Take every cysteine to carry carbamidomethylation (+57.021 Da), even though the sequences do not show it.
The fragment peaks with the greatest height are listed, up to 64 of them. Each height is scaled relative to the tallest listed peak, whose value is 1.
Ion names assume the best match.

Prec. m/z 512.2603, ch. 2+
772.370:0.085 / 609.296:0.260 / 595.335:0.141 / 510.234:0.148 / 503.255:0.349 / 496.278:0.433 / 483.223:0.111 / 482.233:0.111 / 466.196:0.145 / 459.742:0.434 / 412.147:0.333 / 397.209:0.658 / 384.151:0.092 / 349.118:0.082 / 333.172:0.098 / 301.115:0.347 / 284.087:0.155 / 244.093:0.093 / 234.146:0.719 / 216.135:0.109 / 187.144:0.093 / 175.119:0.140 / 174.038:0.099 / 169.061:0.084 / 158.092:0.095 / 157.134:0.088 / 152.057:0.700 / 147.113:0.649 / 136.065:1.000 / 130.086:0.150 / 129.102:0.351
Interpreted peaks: 147.113: y1 +K, 234.146: y2 +S, 397.209: y3 +Y, 496.278: y4 +V, 301.115: b3 +QGD, 129.102: y1-H2O, 130.086: y1-NH3, 216.135: y2-H2O, 169.061: b2-NH3, 284.087: b3-NH3, 412.147: b4-NH3, 510.234: b5-H2O, 609.296: b6-H2O, 772.370: b7-H2O, 158.092: a2, 503.255: p-H2O^2, 244.093: internal-DQ
Possible sequences:
* QGDQVVYSK: 99%
Modified residues: none
Theoretical neutral mass: 1022.5033 Da
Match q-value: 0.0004
Protein: Lipoprotein, hypothetical (BruAb1_0508, Q57EN5)
Organism: Brucella abortus

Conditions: The sample under study is from Brucella abortus. Conditions of this sample: strain: 104-M; material: cells. The digest was prepared with trypsin. The instrument in this experiment was Q Exactive.